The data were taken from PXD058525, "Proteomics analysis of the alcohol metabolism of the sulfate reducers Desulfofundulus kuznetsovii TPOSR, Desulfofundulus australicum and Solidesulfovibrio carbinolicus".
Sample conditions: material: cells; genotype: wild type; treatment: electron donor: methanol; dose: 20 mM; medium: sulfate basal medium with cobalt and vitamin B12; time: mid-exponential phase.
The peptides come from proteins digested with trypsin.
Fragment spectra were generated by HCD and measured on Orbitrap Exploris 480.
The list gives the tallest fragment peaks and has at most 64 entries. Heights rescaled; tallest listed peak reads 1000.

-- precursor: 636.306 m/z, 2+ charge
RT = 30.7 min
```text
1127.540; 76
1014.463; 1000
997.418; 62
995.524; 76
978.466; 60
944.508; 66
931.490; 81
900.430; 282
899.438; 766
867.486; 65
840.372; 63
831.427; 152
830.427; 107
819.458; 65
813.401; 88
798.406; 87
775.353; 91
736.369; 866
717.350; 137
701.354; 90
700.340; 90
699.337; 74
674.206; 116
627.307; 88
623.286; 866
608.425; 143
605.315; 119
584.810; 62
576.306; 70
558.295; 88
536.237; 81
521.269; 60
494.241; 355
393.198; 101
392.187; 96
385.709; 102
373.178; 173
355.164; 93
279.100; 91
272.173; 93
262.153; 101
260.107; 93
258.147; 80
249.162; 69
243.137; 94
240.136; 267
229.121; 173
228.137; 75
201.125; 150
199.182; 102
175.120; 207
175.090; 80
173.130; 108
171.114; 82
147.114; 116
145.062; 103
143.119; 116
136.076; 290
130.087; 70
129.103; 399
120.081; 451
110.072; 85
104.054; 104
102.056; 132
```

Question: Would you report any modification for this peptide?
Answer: None to report.

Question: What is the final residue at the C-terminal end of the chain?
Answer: R, arginine.

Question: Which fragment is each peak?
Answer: 102.056: E immonium, 104.054: M immonium, 136.076: Y immonium, 145.062: b2, 173.130: internal-SL-28, 175.120: y1, 201.125: internal-SL, 229.121: internal-LD, 240.136: b3-18, 243.137: internal-LE, 258.147: b3, 262.153: y2, 279.100: internal-DY, 355.164: b4-18, 373.178: b4, 392.187: internal-LDY, 393.198: y3, 494.241: y4, 536.237: b5, 623.286: y5, 627.307: parent-18^2, 736.369: y6, 899.438: y7, 1014.463: y8, 1127.540: y9

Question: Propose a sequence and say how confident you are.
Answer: GSLDYLETMSR
Posterior probability: 0.99

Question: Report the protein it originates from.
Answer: indole-3-glycerol-phosphate synthase (C3Y92_17765, A0A4V0YR91, Solidesulfovibrio carbinolicus), residues 94 to 104.

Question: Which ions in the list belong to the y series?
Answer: y1, y2, y3, y4, y5, y6, y7, y8 and y9.